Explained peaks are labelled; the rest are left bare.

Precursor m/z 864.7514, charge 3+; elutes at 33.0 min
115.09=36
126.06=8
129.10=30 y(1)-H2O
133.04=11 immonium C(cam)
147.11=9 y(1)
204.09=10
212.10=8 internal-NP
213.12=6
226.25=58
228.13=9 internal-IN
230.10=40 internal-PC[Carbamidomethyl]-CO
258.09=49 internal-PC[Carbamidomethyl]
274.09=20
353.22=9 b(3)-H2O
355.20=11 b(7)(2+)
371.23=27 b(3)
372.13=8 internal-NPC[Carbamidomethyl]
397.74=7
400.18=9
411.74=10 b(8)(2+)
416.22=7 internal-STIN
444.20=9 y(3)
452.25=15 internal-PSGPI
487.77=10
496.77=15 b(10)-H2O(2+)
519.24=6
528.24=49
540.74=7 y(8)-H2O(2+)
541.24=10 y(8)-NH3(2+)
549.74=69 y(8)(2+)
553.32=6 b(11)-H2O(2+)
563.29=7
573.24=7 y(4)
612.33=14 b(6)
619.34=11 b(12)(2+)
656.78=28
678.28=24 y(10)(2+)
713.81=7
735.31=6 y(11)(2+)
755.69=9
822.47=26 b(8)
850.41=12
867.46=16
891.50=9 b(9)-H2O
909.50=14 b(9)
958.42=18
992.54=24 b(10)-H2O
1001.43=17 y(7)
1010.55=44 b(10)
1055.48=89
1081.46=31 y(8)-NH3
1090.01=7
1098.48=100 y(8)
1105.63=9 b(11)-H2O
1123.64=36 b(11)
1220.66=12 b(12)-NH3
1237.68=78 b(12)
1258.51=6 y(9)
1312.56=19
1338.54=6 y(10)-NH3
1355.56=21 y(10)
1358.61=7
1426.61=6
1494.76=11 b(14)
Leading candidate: KLEPSGPISTINPC[Carbamidomethyl]PPC[Carbamidomethyl]K[Carbamyl]EC[Carbamidomethyl]HK
Estimated confidence: 0.85
Could also be: other 0.15
Mods: carbamidomethylation on C14, carbamidomethylation on C17, carbamylation on K18 and carbamidomethylation on C20; Theoretical neutral mass: 2591.2294 Da; Bond coverage: 14 of 21; Neutral mass: 2591.232 Da

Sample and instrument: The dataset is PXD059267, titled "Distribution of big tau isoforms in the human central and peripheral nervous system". The sample analysed here came from Homo sapiens. Sample conditions: material: spinal cord. Proteins were proteolysed with trypsin. Run on Orbitrap Exploris 480, fragmented with HCD.